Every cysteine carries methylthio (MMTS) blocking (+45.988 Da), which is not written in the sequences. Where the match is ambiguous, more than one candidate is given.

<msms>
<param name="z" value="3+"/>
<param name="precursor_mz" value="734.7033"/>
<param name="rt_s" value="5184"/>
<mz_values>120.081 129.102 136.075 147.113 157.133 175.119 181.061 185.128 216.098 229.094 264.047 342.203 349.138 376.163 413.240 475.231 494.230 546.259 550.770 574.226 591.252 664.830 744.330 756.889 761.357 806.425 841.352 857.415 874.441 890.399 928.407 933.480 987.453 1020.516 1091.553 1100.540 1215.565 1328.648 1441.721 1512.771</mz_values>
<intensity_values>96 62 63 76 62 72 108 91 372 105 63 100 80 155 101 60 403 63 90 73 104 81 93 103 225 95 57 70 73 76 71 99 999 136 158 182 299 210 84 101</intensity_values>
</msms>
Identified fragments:
147.113	y1 +K
890.399	y7
987.453	y8 +P
494.230	y8 2+
1100.540	y9 +L
550.770	y9 2+
1215.565	y10 +D
1328.648	y11 +L
664.830	y11 2+
1512.771	y13 +AI
756.889	y13 2+
806.425	y14 2+ +V
216.098	b2 +SQ
591.252	b5 +NNF
761.357	b7 +VA
874.441	b8 +I
1441.721	b13
129.102	y1-H2O
574.226	b5-NH3
744.330	b7-NH3
857.415	b8-NH3
157.133	int. AI-CO
185.128	int. AI
229.094	int. NN
342.203	int. ILD
376.163	int. NNF
413.240	int. AILD
475.231	int. NNFV
120.081	immonium F
136.075	immonium Y
Likeliest peptide: SQNNFVAILDLPEGEHQYK
Confidence in the match: 99%
Other contenders: none in contention
Mods: none; Calculated mass: 2201.0753 Da; Source protein: 5'-AMP-activated protein kinase subunit beta-1 (Prkab1, P80386); Order not shown by the fragments: S1-Q2, N3-F5, G14-Y18

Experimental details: The sample material stems from Rattus norvegicus. The study asks how a spontaneous nonsense mutation in the Tuft1 gene, found in the BXH6 recombinant inbred rat strain, affects glucose and lipid metabolism. Liver proteomes of four wild-type and four Tuft1 mutant BXH6 rats were compared by label-free DDA proteomics. The peptides result from digestion with trypsin. These are HCD spectra acquired on Orbitrap Exploris 480.